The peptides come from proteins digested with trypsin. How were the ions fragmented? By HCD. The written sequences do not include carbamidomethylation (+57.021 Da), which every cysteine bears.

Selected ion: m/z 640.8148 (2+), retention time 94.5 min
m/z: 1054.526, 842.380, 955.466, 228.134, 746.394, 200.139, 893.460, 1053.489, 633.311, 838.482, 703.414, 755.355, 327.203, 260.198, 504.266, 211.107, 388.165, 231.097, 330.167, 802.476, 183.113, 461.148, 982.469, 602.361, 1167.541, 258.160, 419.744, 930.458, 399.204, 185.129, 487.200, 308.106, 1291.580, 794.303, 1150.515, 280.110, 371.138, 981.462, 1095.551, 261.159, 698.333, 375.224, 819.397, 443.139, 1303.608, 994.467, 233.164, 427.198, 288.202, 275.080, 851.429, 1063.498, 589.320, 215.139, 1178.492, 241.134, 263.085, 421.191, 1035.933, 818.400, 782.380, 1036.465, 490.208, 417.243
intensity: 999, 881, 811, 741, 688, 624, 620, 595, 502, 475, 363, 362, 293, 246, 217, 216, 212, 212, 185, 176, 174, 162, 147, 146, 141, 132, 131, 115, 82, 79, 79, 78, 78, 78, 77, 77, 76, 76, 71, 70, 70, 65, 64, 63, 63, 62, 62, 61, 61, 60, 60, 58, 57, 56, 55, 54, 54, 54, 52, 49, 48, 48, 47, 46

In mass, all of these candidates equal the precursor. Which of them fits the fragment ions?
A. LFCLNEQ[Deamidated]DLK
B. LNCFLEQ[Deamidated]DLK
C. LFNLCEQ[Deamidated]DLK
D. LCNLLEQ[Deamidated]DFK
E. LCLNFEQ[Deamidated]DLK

B, peptide LNCFLEQ[Deamidated]DLK.

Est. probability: 0.99
Fragment ions: a2 at 200.139; b2-NH3 at 211.107; b2 at 228.134; y2 at 260.198; b3-NH3 at 371.138; y3 at 375.224; b3 at 388.165; int(CFL) at 421.191; y4 at 504.266; y5 at 633.311; y6 at 746.394; y7 at 893.460; y8-NH3 at 1036.465; y8 at 1053.489; y9-NH3 at 1150.515; y9 at 1167.541